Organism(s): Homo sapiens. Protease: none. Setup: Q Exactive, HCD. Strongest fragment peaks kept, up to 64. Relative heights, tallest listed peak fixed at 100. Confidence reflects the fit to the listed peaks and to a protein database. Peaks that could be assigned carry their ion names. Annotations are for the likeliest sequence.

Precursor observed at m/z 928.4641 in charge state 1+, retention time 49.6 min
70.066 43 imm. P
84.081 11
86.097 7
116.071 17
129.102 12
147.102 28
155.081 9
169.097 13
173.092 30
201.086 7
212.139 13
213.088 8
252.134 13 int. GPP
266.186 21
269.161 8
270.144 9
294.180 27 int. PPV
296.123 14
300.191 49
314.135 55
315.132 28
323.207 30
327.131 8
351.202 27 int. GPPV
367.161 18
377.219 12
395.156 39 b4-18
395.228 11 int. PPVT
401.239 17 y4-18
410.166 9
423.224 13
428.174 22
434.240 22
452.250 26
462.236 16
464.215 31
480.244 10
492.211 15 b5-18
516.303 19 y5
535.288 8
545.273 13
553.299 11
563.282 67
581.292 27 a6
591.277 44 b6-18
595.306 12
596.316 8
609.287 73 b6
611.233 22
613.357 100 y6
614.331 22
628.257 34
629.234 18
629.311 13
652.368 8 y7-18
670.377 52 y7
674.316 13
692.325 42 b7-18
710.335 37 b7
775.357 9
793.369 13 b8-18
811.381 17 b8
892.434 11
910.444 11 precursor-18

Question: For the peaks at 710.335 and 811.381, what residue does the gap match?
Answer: Spacing 101.046 -> threonine (T), residue mass 101.048.

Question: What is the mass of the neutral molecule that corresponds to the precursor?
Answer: First m/z − 1.00728, then × 1: 927.457 Da.

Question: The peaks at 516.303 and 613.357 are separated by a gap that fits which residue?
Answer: Here the gap is 97.054, a match for proline (P) with its residue mass of 97.053.

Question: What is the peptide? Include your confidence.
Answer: EEGPPVTTV
Confidence: secure, 99%
Other contenders: none close

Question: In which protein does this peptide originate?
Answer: Pyruvate dehydrogenase E1 component subunit alpha, somatic form, mitochondrial (PDHA1, P08559), residues 47 to 55 (other genes whose proteins hold it: 1).

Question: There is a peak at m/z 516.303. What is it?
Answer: m/z 516.303: y5, the last 5 residues (PVTTV), charge 1+.

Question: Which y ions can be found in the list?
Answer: y5, y6 and y7.